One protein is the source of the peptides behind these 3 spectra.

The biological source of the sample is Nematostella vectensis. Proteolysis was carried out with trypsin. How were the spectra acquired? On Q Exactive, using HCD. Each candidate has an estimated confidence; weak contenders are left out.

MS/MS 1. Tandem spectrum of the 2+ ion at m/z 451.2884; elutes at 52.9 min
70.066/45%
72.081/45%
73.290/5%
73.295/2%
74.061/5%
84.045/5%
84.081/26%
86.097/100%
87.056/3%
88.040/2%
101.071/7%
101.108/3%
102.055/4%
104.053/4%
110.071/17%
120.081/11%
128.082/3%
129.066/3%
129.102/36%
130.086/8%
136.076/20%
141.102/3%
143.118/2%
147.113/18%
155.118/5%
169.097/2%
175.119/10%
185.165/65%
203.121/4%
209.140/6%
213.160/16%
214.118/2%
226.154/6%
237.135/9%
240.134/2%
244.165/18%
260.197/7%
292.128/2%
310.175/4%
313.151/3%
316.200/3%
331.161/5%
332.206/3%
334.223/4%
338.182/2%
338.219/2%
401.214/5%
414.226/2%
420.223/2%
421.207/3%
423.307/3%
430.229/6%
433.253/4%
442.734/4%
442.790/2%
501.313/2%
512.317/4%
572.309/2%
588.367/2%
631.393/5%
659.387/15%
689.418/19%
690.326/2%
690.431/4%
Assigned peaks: 147.11 (y1+ +K), 260.20 (y2+ +I), 244.17 (y4++ +QV), 588.37 (y5+ +T), 689.42 (y6+ +T), 213.16 (b2+ +LV), 129.10 (y1-H2O+), 130.09 (y1-NH3+), 185.17 (a2+), 313.15 (internal TTQ-H2O), 331.16 (internal TTQ), 430.23 (internal VTTQ), 72.08 (Imm-V), 74.06 (Imm-T), 84.05 (Imm-Q-NH3), 84.08 (Imm-K-NH3), 86.10 (Imm-L/I), 101.07 (Imm-Q), 101.11 (Imm-K)
What it could be:
1. LVTTQVIK [98%]

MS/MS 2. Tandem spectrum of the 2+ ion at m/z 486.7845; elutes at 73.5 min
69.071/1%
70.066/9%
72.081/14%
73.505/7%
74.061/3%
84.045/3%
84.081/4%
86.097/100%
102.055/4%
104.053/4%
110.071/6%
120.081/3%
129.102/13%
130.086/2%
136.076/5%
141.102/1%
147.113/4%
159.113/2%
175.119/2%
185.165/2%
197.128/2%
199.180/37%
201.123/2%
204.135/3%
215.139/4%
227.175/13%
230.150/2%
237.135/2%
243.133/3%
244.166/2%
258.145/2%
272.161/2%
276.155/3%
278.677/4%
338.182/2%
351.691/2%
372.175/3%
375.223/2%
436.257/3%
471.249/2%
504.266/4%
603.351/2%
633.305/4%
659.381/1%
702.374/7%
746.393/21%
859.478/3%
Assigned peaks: 147.11 (y1+ +K), 276.16 (y2+ +E), 375.22 (y3+ +V), 504.27 (y4+ +E), 633.31 (y5+ +E), 746.39 (y6+ +L), 859.48 (y7+ +L), 227.18 (b2+ +LL), 129.10 (y1-H2O+), 130.09 (y1-NH3+), 258.15 (y2-H2O+), 199.18 (a2+), 215.14 (internal LE-CO), 243.13 (internal LE), 372.18 (internal LEE), 471.25 (internal LEEV), 72.08 (Imm-V), 84.05 (Imm-E-H2O), 84.08 (Imm-K-NH3), 86.10 (Imm-L/I), 102.06 (Imm-E)
What it could be:
1. LLLEEVEK [99%]

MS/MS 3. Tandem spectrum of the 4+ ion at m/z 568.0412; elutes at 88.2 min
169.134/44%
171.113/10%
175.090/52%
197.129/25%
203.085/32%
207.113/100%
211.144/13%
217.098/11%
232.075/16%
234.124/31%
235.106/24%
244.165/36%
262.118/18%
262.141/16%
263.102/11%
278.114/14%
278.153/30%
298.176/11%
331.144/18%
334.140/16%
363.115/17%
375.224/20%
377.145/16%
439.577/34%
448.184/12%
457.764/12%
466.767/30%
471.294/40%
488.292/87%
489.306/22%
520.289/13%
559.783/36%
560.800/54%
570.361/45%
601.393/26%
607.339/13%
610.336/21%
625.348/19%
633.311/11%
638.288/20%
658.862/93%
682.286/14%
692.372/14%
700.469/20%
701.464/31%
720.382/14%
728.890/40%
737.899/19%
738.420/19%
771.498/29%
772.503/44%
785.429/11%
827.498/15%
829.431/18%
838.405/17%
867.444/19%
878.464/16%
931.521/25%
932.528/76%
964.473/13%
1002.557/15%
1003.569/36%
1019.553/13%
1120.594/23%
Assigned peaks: 278.15 (y2+ +MK), 488.29 (y4+ +PL), 625.35 (y5+ +H), 738.42 (y6+ +L), 932.53 (y8+ +GH), 466.77 (y8++), 1019.55 (y9+ +S), 1120.59 (y10+ +T), 560.80 (y10++), 610.34 (y11++ +V), 658.86 (y12++ +P), 439.58 (y12+++), 737.90 (y14++ +GT), 235.11 (b2+ +AY), 682.29 (b6+), 728.89 (y14-H2O++), 785.43 (y15-H2O++), 878.46 (y17-H2O++), 217.10 (b2-H2O+), 331.14 (b3-H2O+), 207.11 (a2+), 169.13 (internal PV-CO), 171.11 (internal LG), 197.13 (internal PV), 211.14 (internal PL), 234.12 (internal NF-CO), 262.12 (internal NF), 263.10 (internal FD), 278.11 (internal YN), 298.18 (internal TPV), 334.14 (internal FDA), 377.15 (internal NFD), 448.18 (internal NFDA)
What it could be:
1. AYNFDALGTPVTSGHLHPLMK [99%]
Probably co-isolated: MAC[Carbamidomethyl]AVLLLDK (2+, m/z 567.31): 203.09 (b2+), 262.14 (y2+), 363.12 (b3+), 375.22 (y3+), 601.39 (y5+), 771.50 (y7+)

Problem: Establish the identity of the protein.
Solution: phenylalanine--tRNA ligase (NEMVEDRAFT_v1g172762, A7SP79).

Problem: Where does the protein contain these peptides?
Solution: LLLEEVEK (9-16), LVTTQVIK (164-171), AYNFDALGTPVTSGHLHPLMK (209-229).

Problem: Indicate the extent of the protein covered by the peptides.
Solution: Coverage 7% (37/499 residues).